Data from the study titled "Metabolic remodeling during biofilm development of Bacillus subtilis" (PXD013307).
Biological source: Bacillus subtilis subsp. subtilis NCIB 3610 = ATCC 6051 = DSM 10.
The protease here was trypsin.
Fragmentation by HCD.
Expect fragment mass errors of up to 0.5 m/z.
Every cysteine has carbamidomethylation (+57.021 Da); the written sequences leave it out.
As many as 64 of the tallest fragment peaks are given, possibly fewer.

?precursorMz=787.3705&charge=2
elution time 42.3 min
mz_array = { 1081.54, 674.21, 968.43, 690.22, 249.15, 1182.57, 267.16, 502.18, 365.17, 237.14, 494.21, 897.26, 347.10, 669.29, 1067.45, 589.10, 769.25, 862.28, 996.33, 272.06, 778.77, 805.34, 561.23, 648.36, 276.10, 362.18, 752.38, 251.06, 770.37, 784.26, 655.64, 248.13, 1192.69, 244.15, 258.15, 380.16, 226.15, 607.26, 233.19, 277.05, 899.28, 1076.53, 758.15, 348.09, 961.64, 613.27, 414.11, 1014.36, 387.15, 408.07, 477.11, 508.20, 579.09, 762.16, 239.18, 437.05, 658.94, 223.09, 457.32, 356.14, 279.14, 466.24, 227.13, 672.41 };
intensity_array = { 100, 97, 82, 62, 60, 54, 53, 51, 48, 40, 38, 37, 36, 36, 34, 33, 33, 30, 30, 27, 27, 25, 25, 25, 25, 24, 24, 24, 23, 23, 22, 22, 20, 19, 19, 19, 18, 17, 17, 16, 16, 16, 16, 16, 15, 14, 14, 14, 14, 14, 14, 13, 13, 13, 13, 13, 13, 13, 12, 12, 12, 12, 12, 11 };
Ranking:
1) SCSYDVTIFQTPR [0.90]
Formula: C68H104N18O23S | Calculated mass: 1572.7242 Da | Mass error: +1.4 ppm | Intensity explained: 9% | Bond coverage: 6 of 12 | Taxon: Bacillus subtilis | Measured neutral mass: 1572.726 Da
Ion assignments: b2 at 248.13; y2 at 272.06; y3-NH3 at 356.14; b5 at 613.27; y5 at 648.36; y7 at 862.28; y8 at 961.64; y9 at 1076.53